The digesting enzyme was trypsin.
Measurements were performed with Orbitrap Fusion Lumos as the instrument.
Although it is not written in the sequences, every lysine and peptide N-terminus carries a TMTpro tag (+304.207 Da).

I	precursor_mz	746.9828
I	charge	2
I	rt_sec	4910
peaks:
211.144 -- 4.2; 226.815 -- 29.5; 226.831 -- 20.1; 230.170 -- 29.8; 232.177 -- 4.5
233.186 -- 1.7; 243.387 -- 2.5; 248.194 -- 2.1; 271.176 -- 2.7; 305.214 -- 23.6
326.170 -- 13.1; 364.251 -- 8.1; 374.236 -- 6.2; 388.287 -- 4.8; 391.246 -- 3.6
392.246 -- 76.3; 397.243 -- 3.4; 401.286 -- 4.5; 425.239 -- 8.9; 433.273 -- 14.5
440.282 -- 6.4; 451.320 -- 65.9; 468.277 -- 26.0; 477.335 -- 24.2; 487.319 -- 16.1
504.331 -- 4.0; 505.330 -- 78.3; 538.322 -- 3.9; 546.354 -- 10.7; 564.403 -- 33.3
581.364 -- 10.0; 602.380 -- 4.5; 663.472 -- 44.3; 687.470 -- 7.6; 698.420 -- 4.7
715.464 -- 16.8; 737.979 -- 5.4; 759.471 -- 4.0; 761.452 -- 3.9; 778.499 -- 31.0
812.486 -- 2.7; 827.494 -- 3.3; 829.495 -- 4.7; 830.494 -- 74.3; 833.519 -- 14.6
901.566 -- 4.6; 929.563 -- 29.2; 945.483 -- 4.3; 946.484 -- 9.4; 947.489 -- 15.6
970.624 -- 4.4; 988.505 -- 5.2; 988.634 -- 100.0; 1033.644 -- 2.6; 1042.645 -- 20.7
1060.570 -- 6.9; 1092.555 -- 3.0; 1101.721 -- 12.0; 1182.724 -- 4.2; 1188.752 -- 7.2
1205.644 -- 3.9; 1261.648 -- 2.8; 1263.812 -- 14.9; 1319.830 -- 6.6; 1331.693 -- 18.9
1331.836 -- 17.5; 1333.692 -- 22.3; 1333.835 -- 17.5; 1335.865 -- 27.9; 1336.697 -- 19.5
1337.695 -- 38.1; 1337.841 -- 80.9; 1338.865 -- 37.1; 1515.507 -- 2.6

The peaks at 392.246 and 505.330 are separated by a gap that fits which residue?
The separation is 113.084, consistent with leucine or isoleucine (L/I) at residue mass 113.084.

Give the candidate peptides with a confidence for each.
1. SLPIDVLK: 99%

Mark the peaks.
| m/z | ion |
|---|---|
| 451.320 | y1 |
| 564.403 | y2 |
| 663.472 | y3 |
| 778.499 | y4 |
| 988.634 | y6 |
| 1101.721 | y7 |
| 392.246 | b1 |
| 505.330 | b2 |
| 602.380 | b3 |
| 715.464 | b4 |
| 830.494 | b5 |
| 929.563 | b6 |
| 1042.645 | b7 |
| 970.624 | y6-H2O |
| 487.319 | b2-H2O |
| 812.486 | b5-H2O |
| 364.251 | a1 |
| 477.335 | a2 |
| 687.470 | a4 |
| 901.566 | a6 |
| 737.979 | precursor-H2O++ |
| 211.144 | int LP |
| 326.170 | int PID |
| 425.239 | int PIDV |
| 538.322 | int PIDVL |
| 305.214 | cleaved tag |

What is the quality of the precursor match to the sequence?
From the calculated m/z, 746.9834, an error of -0.7 ppm follows.

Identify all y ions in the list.
y1, y2, y3, y4, y6 and y7.